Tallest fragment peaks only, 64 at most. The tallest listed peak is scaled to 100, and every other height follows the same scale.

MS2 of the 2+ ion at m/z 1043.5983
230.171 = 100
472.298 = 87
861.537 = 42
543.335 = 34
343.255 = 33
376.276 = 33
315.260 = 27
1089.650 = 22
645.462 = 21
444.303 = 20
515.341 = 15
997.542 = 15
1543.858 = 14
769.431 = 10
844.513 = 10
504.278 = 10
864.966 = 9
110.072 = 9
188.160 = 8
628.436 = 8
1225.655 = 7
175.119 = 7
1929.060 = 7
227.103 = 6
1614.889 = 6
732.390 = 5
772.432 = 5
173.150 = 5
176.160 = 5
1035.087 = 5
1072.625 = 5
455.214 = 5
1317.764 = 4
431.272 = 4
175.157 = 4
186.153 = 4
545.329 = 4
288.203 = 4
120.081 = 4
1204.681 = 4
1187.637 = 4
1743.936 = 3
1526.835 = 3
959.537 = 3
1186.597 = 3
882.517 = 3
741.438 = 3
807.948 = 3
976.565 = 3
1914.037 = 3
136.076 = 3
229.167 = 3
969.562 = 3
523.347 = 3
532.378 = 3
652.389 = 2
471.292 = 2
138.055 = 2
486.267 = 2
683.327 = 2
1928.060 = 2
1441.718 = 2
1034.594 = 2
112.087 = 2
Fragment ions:
y1: 376.276
y2: 532.378
y3: 645.462
y5: 861.537
y6: 976.565
y7: 1089.650
y7(2+): 545.329
y8: 1204.681
y9: 1317.764
y11: 1543.858
y11(2+): 772.432
y12: 1614.889
y12(2+): 807.948
y13: 1743.936
b1: 343.255
b2: 472.298
b3: 543.335
b5: 769.431
b6: 882.517
b7: 997.542
b9: 1225.655
b11: 1441.718
y3-NH3: 628.436
y5-NH3: 844.513
y6-NH3: 959.537
y7-NH3: 1072.625
y11-NH3: 1526.835
a1: 315.260
a2: 444.303
a3: 515.341
a5: 741.438
prec-H2O(2+): 1034.594
prec-NH3(2+): 1035.087
int PE: 227.103
int PELD: 455.214
int SELR: 486.267
int PELDLD: 683.327
imm R-NH3: 112.087
intact tag: 230.171
Proposed peptides:
1. [TMT6plex]-LEAPELDLDSELRK[TMT6plex] | firm
Modifications: a TMT 6/10/11-plex tag on the N-terminus and a TMT 6/10/11-plex tag on K14
Elemental formula: C86[13C]8H158N20[15N]2O30
Monoisotopic mass: 2085.1723 Da
Precursor error: +4.7 ppm
Share of listed intensity explained: 84%
Bond coverage: 11 of 13
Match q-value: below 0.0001
Protein: Titin (Ttn, A2ASS6)
Species: Mus musculus
Order not fixed by the main ion series: P4-E5, S10-E11

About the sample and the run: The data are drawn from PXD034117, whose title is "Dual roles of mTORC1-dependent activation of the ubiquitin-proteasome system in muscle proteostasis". Species: Mus musculus. The sample: material: skeletal muscle. The digesting enzyme was trypsin. Instrument used: Q Exactive HF.